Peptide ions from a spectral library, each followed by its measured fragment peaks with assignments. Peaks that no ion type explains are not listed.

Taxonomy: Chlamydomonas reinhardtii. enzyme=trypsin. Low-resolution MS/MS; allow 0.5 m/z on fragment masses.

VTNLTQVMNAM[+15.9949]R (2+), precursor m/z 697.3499
428.14; 10.4 "b4"
507.16; 13.3 "y4"
511.16; 10.6 "b5-H2O"
529.31; 9.3 "b5"
597.32; 12.6 "y10^2+"
638.28; 35.5 "y5"
657.17; 17.6 "b6"
658.04; 8.7 "b6 iso1"
688.48; 100.0 "parent-H2O^2+"
737.27; 22.6 "y6"
739.34; 13.7 "b7-NH3"
865.40; 22.0 "y7"
866.30; 10.7 "y7 iso1"
887.34; 9.3 "b8"
966.44; 38.6 "y8"
967.39; 16.0 "y8 iso1"
How sure: high, 90%
Runners-up: VTNLTQVM[+15.9949]NAMR (very low, 5%)

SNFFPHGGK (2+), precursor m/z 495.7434
185.06; 8.0 "b2-NH3"
202.05; 61.5 "b2"
261.08; 27.4 "y3"
321.14; 5.1 "a3"
332.10; 7.3 "b3-NH3"
349.08; 79.4 "b3"
350.17; 14.2 "b3 iso1"
395.32; 41.5 "y7^2+"
398.19; 14.6 "y4"
468.19; 17.6 "a4"
477.23; 58.4 "y5-H2O"
486.43; 67.6 "parent-H2O^2+"
624.27; 6.9 "y6-H2O"
642.30; 100.0 "y6"
643.28; 40.9 "y6 iso1"
730.31; 16.8 "b6"
731.37; 6.2 "b6 iso1"
787.37; 5.4 "b7"
789.41; 84.3 "y7"
790.32; 49.5 "y7 iso1"
826.36; 6.1 "b8-H2O"
How sure: very high, 99%

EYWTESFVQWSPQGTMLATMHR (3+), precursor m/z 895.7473
544.32; 11.5 "y4"
562.30; 8.3 "b4-H2O"
621.93; 32.0 "y11^2+"
665.39; 45.0 "y12^2+"
691.34; 9.4 "b5-H2O"
758.59; 70.2 "y13^2+"
798.55; 21.3 "y20^3+"
822.68; 51.5 "y14^2+"
859.52; 8.2 "y7"
872.18; 65.7 "y15^2+"
945.74; 44.0 "y16^2+"
989.22; 100.0 "y17^2+"
1017.58; 9.3 "y9"
1042.54; 9.1 "b8"
1044.72; 8.0 "y18-H2O^2+"
1053.74; 48.0 "y18^2+"
1104.33; 66.5 "y19^2+"
1197.35; 42.7 "y20^2+"
How sure: very high, 99%

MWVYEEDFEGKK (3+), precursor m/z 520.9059
290.16; 15.0 "a2"
304.89; 3.4 "y5^2+"
318.16; 18.5 "b2"
417.30; 5.0 "b3"
418.26; 1.9 "b3 iso1"
419.95; 2.5 "b6^2+"
426.80; 3.1 "y7^2+"
491.35; 2.4 "y8^2+"
572.73; 15.5 "y9^2+"
622.31; 72.1 "y10^2+"
715.61; 100.0 "y11^2+"
838.50; 7.9 "b6"
839.43; 4.5 "b6 iso1"
How sure: very high, 99%

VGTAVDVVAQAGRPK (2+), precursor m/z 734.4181
244.19; 17.5 "y2"
329.15; 19.2 "b4"
400.22; 20.8 "y3"
428.27; 17.2 "b5"
457.18; 36.5 "y4"
528.26; 40.3 "y5"
543.25; 22.6 "b6"
624.28; 35.9 "b7-H2O"
642.27; 18.2 "b7"
656.35; 64.9 "y6"
657.41; 26.4 "y6 iso1"
723.28; 19.0 "b8-H2O"
725.49; 70.1 "parent-H2O^2+"
727.39; 87.6 "y7"
728.48; 25.7 "y7 iso1"
826.49; 79.2 "y8"
827.45; 44.4 "y8 iso1"
925.51; 43.7 "y9"
1040.57; 100.0 "y10"
1041.56; 45.0 "y10 iso1"
1139.66; 17.9 "y11"
1224.61; 83.0 "b13"
1225.63; 47.5 "b13 iso1"
How sure: very high, 99%